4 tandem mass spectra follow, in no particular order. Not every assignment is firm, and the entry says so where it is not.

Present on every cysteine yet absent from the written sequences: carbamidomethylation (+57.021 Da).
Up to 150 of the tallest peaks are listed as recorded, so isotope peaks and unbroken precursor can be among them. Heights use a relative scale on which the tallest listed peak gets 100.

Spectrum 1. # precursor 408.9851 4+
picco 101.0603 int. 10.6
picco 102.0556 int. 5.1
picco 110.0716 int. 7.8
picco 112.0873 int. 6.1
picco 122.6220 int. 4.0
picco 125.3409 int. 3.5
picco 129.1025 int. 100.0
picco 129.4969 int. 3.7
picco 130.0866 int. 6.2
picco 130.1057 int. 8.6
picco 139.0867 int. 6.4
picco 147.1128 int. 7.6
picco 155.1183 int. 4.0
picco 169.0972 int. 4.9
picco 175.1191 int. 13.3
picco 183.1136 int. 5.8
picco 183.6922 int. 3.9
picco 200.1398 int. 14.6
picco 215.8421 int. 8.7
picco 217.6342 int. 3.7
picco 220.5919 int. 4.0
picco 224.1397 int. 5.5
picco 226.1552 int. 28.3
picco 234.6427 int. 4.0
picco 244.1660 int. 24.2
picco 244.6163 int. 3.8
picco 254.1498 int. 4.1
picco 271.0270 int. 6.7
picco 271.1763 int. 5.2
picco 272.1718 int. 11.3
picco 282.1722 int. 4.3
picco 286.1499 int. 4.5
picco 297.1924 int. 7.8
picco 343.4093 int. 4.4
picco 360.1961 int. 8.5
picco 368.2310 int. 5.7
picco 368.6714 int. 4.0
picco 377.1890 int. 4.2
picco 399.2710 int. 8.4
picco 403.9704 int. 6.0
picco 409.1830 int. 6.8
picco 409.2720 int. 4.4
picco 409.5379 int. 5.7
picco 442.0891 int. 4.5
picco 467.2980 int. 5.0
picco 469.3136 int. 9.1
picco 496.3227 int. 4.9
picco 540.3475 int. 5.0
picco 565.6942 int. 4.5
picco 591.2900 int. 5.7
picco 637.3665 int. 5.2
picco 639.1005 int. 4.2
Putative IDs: unknown

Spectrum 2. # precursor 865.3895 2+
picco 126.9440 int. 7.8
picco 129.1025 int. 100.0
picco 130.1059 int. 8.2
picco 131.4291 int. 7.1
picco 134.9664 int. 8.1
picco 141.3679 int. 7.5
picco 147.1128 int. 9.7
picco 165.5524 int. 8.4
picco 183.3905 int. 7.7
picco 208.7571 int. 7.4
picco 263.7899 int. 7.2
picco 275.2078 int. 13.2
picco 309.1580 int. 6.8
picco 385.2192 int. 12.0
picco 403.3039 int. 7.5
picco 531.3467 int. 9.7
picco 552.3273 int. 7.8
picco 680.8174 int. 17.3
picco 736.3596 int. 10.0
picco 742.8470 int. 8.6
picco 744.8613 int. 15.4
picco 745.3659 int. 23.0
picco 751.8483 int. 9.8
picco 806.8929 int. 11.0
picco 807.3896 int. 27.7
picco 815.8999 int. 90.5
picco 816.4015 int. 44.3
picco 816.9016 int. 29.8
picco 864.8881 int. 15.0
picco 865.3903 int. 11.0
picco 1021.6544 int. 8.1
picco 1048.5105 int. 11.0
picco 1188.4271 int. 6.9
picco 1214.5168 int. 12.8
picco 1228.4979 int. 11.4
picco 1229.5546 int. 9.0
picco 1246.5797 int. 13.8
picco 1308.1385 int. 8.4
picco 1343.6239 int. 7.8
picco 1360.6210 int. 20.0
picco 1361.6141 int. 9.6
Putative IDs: no peptide assigned

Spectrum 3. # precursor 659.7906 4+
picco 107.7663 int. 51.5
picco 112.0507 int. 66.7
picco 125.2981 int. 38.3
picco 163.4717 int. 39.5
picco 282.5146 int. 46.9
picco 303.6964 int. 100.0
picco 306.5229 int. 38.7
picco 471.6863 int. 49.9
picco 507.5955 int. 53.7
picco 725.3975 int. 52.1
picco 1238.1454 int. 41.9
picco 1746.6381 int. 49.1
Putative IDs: no peptide assigned

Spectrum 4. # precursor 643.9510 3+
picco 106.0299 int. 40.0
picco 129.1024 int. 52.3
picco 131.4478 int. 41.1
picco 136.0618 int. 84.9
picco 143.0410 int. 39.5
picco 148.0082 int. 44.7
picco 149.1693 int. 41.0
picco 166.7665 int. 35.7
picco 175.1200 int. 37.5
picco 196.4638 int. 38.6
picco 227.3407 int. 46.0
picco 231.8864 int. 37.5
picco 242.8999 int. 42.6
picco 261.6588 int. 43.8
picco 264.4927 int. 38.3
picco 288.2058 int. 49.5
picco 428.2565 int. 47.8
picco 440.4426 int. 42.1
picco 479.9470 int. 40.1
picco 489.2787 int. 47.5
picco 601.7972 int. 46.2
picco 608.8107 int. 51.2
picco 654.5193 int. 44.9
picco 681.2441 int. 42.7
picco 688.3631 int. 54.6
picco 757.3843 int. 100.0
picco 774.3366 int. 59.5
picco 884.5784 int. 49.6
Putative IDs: no confident match

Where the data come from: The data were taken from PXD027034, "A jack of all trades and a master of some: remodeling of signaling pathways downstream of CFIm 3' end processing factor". The sample was taken from Homo sapiens. The measurements were made on Q Exactive HF.